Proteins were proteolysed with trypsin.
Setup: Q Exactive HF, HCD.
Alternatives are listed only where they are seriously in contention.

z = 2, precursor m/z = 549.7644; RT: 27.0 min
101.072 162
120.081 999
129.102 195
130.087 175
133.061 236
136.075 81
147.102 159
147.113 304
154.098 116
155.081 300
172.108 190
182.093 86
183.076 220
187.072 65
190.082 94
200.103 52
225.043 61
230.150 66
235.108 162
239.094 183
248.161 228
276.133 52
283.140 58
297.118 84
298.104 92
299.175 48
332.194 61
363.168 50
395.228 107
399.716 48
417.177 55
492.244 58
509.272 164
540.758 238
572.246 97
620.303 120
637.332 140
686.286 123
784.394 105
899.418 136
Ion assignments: 147.113 y1 +K; 248.161 y2 +T; 395.228 y3 +F; 509.272 y4 +N; 637.332 y5 +Q; 784.394 y6 +F; 899.418 y7 +D; 200.103 b2 +QA; 129.102 y1-H2O; 130.087 y1-NH3; 230.150 y2-H2O; 492.244 y4-NH3; 620.303 y5-NH3; 182.093 b2-H2O; 183.076 b2-NH3; 297.118 b3-H2O; 298.104 b3-NH3; 572.246 b5-H2O; 686.286 b6-H2O; 101.072 a1; 172.108 a2; 540.758 precursor-H2O^2+; 187.072 int(AD); 276.133 int(FQ); 363.168 int(NFT); 120.081 Imm-F
Shortlist:
- QADFQNFTK: secure, 99%
Chemical formula: C49H71N13O16
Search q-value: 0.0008
Observed mass: 1097.514 Da
Residues whose order the peaks leave open: Q1-A2